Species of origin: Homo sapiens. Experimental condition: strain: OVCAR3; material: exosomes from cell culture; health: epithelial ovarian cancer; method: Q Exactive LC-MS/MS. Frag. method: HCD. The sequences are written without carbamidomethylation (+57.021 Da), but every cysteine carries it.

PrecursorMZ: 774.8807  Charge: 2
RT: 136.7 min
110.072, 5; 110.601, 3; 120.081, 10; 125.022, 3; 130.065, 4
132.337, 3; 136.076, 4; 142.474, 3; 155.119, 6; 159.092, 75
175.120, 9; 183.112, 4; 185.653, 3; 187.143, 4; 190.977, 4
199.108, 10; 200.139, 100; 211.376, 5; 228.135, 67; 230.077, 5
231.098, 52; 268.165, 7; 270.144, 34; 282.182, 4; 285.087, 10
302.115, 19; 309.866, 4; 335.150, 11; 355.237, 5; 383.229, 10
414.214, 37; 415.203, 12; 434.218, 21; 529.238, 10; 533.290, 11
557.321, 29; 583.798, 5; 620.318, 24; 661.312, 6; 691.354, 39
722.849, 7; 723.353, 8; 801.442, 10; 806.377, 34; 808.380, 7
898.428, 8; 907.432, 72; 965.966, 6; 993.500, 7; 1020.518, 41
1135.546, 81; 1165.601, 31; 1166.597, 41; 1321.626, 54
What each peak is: [(159.09, "imm. W"), (175.12, "y1"), (200.14, "a2"), (228.14, "b2"), (302.12, "internal-WD"), (335.15, "y2"), (414.21, "b3"), (434.22, "y3"), (529.24, "b4"), (533.29, "y4"), (620.32, "y5"), (661.31, "y11(2+)"), (691.35, "y6"), (806.38, "y7"), (907.43, "y8"), (1020.52, "y9"), (1135.55, "y10"), (1321.63, "y11")]
Assignment: NLWDLTDASVVCR [0.99]
Source protein: Galectin-3-binding protein (LGALS3BP, Q08380) | Position in protein: 51-63 | Observed mass: 1547.747 Da